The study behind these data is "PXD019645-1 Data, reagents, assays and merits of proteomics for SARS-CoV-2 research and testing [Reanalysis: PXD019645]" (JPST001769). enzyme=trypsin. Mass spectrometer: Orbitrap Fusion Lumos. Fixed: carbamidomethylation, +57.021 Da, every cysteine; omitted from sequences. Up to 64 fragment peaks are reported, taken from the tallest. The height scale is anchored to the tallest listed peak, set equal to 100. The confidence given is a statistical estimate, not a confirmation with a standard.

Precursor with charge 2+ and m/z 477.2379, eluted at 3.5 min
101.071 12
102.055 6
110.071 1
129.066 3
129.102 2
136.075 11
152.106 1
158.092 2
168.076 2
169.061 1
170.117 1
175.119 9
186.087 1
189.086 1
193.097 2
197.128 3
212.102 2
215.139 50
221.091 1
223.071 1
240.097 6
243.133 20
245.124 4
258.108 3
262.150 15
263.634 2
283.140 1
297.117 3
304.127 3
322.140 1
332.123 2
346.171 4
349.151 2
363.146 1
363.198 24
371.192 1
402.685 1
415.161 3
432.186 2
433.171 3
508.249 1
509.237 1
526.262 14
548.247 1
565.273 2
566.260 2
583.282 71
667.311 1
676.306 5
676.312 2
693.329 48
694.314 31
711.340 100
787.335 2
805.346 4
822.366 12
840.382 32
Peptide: LEQGYTSR
ID confidence: confident, 99%
PTMs: none
Chemical formula: C40H64N12O15
Calculated monoisotopic mass: 952.4614 Da
Error: -0.2 ppm
Share of listed intensity explained: 91%
Backbone bonds with an ion: 7 of 7
Order not fixed by the main ion series: none
Explained peaks:
175.119: y(1)
262.150: y(2)
363.198: y(3)
526.262: y(4)
263.634: y(4)++
583.282: y(5)
711.340: y(6)
840.382: y(7)
243.133: b(2)
371.192: b(3)
158.092: y(1)-NH3
245.124: y(2)-NH3
346.171: y(3)-NH3
508.249: y(4)-H2O
509.237: y(4)-NH3
565.273: y(5)-H2O
566.260: y(5)-NH3
283.140: y(5)-H2O++
693.329: y(6)-H2O
694.314: y(6)-NH3
822.366: y(7)-H2O
215.139: a(2)
186.087: internal-QG
189.086: internal-TS
193.097: internal-GY-CO
221.091: internal-GY
240.097: internal-EQ-H2O
258.108: internal-EQ
304.127: internal-GYT-H2O
322.140: internal-GYT
349.151: internal-QGY
101.071: imm(Q)
102.055: imm(E)
136.075: imm(Y)